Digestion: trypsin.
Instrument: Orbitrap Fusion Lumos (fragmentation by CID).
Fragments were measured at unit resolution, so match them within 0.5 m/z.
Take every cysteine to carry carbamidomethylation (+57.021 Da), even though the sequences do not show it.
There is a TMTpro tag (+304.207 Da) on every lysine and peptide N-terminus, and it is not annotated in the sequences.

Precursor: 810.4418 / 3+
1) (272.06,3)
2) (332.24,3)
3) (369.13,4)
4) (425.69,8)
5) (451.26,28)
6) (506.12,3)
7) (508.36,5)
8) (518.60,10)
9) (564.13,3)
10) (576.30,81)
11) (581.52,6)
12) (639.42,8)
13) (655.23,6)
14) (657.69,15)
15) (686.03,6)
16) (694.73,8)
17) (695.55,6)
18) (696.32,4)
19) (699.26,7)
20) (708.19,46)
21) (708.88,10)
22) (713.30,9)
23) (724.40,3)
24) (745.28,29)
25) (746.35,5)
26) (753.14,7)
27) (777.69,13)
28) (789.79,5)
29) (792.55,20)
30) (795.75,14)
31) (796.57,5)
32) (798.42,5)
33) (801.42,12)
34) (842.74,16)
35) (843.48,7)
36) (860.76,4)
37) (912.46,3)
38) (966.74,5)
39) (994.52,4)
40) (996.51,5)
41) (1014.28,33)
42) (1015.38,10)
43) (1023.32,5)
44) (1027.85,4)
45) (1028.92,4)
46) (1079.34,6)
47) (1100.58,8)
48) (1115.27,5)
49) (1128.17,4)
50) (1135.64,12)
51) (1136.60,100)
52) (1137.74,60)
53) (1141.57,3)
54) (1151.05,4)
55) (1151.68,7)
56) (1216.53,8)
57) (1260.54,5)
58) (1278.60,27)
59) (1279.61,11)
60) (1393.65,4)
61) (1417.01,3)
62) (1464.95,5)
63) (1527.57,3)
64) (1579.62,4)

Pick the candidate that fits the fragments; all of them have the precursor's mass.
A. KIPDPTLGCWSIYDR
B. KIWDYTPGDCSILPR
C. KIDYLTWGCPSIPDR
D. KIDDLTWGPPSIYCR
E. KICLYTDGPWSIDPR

KIWDYTPGDCSILPR, listed as B. The matched b and y ions number 6 for A, 21 for B, 6 for C, 8 for D and 8 for E.

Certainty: 0.99
Ions assigned: 272.06 (y2), 745.28 (y6), 1014.28 (y9), 1115.27 (y10), 1278.60 (y11), 639.42 (y11++), 1393.65 (y12), 1579.62 (y13), 369.13 (b1++), 425.69 (b2++), 518.60 (b3++), 1151.68 (b4), 576.30 (b4++), 657.69 (b5++), 708.19 (b6++), 842.74 (b9++), 966.74 (b11++), 1128.17 (b14++), 1260.54 (y11-H2O), 746.35 (y6 isotope), 1015.38 (y9 isotope), 1279.61 (y11 isotope)